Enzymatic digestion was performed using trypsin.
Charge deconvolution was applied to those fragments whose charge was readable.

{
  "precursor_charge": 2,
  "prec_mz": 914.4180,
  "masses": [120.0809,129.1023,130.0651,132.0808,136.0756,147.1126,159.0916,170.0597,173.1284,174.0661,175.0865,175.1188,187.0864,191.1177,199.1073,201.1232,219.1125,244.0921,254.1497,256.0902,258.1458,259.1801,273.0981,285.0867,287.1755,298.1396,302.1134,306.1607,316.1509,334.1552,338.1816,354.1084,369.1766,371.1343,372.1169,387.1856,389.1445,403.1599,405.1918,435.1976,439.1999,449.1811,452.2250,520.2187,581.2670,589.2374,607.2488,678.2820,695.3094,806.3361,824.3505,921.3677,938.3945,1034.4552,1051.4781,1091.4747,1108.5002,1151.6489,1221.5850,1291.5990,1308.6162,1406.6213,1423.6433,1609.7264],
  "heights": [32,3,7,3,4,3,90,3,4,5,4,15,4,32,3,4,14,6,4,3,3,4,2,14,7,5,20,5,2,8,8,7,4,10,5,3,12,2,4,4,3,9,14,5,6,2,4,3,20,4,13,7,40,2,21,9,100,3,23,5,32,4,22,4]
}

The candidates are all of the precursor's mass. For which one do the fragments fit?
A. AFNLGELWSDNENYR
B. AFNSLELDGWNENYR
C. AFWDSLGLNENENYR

Option C, AFWDSLGLNENENYR. How many b and y ions match? 8 for A, 8 for B and 17 for C.

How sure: 99%
Marked peaks: {"immonium F": 120.0809, "immonium Y": 136.0756, "immonium W": 159.0916, "internal SL-CO": 173.1284, "y(1)": 175.1188, "a(2)": 191.1177, "internal SL": 201.1232, "b(2)": 219.1125, "internal NE": 244.0921, "internal SLG": 258.1458, "internal DSL-H2O": 298.1396, "internal WD": 302.1134, "internal FW-CO": 306.1607, "internal DSL": 316.1509, "internal FW": 334.1552, "y(2)": 338.1816, "internal WDS-H2O": 371.1343, "b(3)-H2O": 387.1856, "internal WDS": 389.1445, "b(3)": 405.1918, "y(3)-NH3": 435.1976, "internal FWD": 449.1811, "y(3)": 452.2250, "b(4)": 520.2187, "y(4)": 581.2670, "b(5)-H2O": 589.2374, "b(5)": 607.2488, "y(5)-NH3": 678.2820, "y(5)": 695.3094, "y(6)-H2O": 806.3361, "y(6)": 824.3505, "y(7)-NH3": 921.3677, "y(7)": 938.3945, "y(8)-NH3": 1034.4552, "y(8)": 1051.4781, "y(9)-NH3": 1091.4747, "y(9)": 1108.5002, "y(10)": 1221.5850, "y(11)-NH3": 1291.5990, "y(11)": 1308.6162, "y(12)-NH3": 1406.6213, "y(12)": 1423.6433, "y(13)": 1609.7264}